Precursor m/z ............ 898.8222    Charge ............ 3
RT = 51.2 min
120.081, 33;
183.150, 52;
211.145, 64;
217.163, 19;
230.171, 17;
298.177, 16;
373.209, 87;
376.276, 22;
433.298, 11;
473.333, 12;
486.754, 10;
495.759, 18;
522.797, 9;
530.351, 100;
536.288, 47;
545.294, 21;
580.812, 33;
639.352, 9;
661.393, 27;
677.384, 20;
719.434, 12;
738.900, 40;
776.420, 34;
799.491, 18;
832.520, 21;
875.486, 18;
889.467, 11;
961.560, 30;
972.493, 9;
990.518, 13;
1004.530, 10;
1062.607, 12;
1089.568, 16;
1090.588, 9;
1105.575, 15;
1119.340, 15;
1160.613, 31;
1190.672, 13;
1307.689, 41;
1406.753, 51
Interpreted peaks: y1 +K[TMT6plex] (376.276); y2 +G (433.298); y3 +P (530.351); y4 +M (661.393); y5 +D (776.420); y6 +V (875.486); y7 +E (1004.530); y8 +T (1105.575); b4 (719.434); b5 +L (832.520); b6 +E (961.560); b7 +T (1062.607); b8 +Q (1190.672); immonium F (120.081); cleaved tag (230.171)
Best candidate: [TMT6plex]-LQTFLETQSQALTEVDMPGK[TMT6plex]
How sure: 0.99
Molecular formula: C113[13C]8H198N26[15N]2O38S | Calculated mass: 2693.4352 Da | Error: +3.6 ppm | Backbone bonds with an ion: 13 of 19 | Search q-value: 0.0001

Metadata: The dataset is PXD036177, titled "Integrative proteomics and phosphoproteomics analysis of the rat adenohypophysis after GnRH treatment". Species of origin: Rattus norvegicus. Sample details: material: adenohypophysis; multiplexed conditions: negative control and GnRH (gonadorelin) treated. Protease used: trypsin. The measurements used Q Exactive HF as the mass spectrometer and HCD for fragmentation.